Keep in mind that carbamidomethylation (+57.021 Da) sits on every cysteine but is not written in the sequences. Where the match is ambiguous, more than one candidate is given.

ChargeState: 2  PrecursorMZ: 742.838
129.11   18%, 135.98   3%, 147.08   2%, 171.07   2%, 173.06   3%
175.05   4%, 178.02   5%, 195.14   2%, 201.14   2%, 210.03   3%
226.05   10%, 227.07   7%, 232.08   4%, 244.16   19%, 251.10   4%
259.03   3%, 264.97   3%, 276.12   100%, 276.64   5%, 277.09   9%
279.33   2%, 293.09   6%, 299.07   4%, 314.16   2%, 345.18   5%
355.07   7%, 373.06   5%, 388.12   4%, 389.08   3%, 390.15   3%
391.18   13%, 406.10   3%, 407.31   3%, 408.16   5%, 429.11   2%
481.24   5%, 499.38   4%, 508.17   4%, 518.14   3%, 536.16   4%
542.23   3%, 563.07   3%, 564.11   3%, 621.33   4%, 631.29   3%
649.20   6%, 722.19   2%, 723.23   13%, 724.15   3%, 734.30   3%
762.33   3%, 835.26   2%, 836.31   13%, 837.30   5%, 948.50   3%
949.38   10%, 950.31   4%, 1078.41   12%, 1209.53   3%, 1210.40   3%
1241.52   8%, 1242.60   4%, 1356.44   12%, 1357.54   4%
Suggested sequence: KDYELLCGDN[Deamidated]TR [firm]
Mods: deamidation on N10
Cleavages seen: 10 of 11
Neutral mass: 1483.661 Da
Order not shown by the fragments: G8-D9
Assigned peaks:
129.11   18% unknown, 135.98   3% immonium Y, 147.08   2% unknown, 171.07   2% unknown, 173.06   3% unknown
175.05   4% y1, 178.02   5% unknown, 195.14   2% unknown, 201.14   2% unknown, 210.03   3% unknown
226.05   10% b2-H2O, 227.07   7% unknown, 232.08   4% unknown, 244.16   19% b2, 251.10   4% unknown
259.03   3% y2-NH3, 264.97   3% unknown, 276.12   100% y2, 276.64   5% unknown, 277.09   9% unknown
279.33   2% unknown, 293.09   6% unknown, 299.07   4% unknown, 314.16   2% unknown, 345.18   5% unknown
355.07   7% unknown, 373.06   5% unknown, 388.12   4% unknown, 389.08   3% unknown, 390.15   3% b3-NH3
391.18   13% y3, 406.10   3% unknown, 407.31   3% unknown, 408.16   5% unknown, 429.11   2% unknown
481.24   5% unknown, 499.38   4% unknown, 508.17   4% a4, 518.14   3% b4-H2O, 536.16   4% b4
542.23   3% unknown, 563.07   3% y5, 564.11   3% unknown, 621.33   4% unknown, 631.29   3% b5-H2O
649.20   6% b5, 722.19   2% unknown, 723.23   13% y6, 724.15   3% y6 isotope, 734.30   3% unknown
762.33   3% b6, 835.26   2% unknown, 836.31   13% y7, 837.30   5% y7 isotope, 948.50   3% unknown
949.38   10% y8, 950.31   4% y8 isotope, 1078.41   12% y9, 1209.53   3% b10, 1210.40   3% b10 isotope
1241.52   8% y10, 1242.60   4% y10 isotope, 1356.44   12% y11, 1357.54   4% y11 isotope

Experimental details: Digest: trypsin. Fragmentation type: HCD. Fragments were measured at unit resolution, so match them within 0.5 m/z.